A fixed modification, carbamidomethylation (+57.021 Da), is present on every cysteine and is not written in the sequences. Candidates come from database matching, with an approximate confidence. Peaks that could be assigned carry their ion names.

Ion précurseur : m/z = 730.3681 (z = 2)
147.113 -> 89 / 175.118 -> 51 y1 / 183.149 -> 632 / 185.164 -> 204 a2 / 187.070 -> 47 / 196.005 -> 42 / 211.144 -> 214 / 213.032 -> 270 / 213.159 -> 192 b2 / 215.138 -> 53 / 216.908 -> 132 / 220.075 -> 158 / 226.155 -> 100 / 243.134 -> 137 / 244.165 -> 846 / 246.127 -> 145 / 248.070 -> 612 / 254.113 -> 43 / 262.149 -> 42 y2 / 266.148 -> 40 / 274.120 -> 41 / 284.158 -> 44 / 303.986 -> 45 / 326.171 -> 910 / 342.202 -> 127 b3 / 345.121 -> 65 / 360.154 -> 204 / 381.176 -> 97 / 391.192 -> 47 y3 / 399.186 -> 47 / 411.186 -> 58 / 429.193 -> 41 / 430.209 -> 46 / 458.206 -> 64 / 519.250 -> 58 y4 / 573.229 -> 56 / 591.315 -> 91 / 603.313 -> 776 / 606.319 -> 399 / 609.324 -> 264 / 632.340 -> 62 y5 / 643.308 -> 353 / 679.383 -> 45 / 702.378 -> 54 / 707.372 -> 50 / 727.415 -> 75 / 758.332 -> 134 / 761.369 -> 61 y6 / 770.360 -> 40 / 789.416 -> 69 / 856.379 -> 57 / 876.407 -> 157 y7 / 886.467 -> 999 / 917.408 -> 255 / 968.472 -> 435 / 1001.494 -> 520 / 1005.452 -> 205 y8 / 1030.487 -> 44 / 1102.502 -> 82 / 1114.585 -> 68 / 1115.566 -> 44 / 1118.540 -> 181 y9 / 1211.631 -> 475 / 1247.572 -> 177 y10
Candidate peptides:
1. VLELEDELQESR (90%)
Chemical formula: C61H102N16O25
Calculated monoisotopic mass: 1458.7202 Da
Explained intensity: 13%
Bond coverage: 10 of 11
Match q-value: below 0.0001
Protein: Golgin A3 (GOLGA3, A0AAA9SFD3)
Location: 1072-1083
Protein's organism: Bos taurus
Precursor neutral mass: 1458.722 Da
Residues whose order the peaks leave open: V1-L2

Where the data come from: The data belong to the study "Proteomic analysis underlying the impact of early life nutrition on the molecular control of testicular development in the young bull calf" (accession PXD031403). Species sampled: Bos taurus. Experimental condition: material: testes parenchyma. The sample was digested using trypsin. Spectra from Q Exactive, fragmentation method HCD.